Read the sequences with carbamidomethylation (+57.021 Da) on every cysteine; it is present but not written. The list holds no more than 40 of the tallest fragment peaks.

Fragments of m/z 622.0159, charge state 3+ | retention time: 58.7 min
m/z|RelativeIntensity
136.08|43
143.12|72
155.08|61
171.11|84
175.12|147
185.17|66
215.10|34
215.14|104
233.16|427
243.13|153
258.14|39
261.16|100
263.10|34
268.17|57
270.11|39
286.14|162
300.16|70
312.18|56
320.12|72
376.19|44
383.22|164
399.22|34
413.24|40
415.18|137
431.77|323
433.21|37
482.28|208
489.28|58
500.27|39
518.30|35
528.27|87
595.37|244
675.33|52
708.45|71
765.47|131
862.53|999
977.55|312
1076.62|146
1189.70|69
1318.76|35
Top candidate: LFDGLELVDPGLLVAHR
ID confidence: 0.99
Modified residues: none | Calculated monoisotopic mass: 1863.0254 Da | Error: +0.2 ppm | Share of listed intensity explained: 93% | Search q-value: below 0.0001 | Protein: Methyltransferase (FRAAL0617, Q0RT12) | Organism: Frankia alni | Precursor neutral mass: 1863.026 Da
Peak annotations:
ion	m/z
internal GL-CO	143.12
internal PG	155.08
internal GL	171.11
y1	175.12
internal VD	215.10
internal LE-CO	215.14
a2	233.16
internal LE	243.13
b2	261.16
internal FD	263.10
internal PGL	268.17
internal DPG	270.11
internal DGL	286.14
internal GLE	300.16
y2	312.18
internal FDG	320.12
b3	376.19
y3	383.22
internal GLEL	413.24
internal DGLE	415.18
y8 2+	431.77
b4	433.21
y4	482.28
y9 2+	489.28
y5	595.37
b6	675.33
y6	708.45
y7	765.47
y8	862.53
y9	977.55
y10	1076.62
y11	1189.70
y12	1318.76

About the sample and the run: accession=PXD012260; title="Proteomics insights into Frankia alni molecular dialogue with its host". The specimen is from Frankia alni ACN14a. Sample details: strain: ACN14a. Enzyme used for proteolysis: trypsin. Instrument = Q Exactive.